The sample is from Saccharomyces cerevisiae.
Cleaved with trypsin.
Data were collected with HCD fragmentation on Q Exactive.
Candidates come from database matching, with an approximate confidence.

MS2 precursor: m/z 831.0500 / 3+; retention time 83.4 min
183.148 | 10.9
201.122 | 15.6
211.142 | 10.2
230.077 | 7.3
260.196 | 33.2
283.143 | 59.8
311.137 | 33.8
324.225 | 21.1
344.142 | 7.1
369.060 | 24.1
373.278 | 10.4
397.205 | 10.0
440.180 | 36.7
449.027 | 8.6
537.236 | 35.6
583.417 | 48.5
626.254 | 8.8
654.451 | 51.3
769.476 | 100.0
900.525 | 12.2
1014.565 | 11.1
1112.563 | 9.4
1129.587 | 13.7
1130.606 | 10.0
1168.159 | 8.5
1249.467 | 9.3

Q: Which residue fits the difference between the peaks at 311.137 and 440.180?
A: Observed difference: 129.043. Matching residue: glutamate (E). Residue mass: 129.043.

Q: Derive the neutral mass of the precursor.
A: It is 2490.128 Da, since (m/z − 1.00728) × 3 gives that value.

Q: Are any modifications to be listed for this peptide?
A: None.

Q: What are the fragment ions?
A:
260.196: y2+ +IK
373.278: y3+ +I
583.417: y5+ +PL
654.451: y6+ +A
769.476: y7+ +D
900.525: y8+ +M
1014.565: y9+ +N
1129.587: y10+ +D
311.137: b2+ +YF
440.180: b3+ +E
626.254: b4+ +W
1249.467: b9+
1112.563: y10-NH3+
283.143: a2+
183.148: internal-PL-CO
211.142: internal-PL
230.077: internal-DN
324.225: internal-PLI
344.142: internal-DLD
397.205: internal-DAPL

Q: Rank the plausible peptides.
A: YFEWTDYEDLDNMDAPLIIK
Confidence in the match: very high

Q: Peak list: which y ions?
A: y2, y3, y5, y6, y7, y8, y9 and y10.

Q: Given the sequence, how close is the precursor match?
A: Calculated m/z: 831.0506; error: -0.8 ppm.

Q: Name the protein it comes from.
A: Superkiller protein 3 (SKI3, P17883), residues 288 to 307.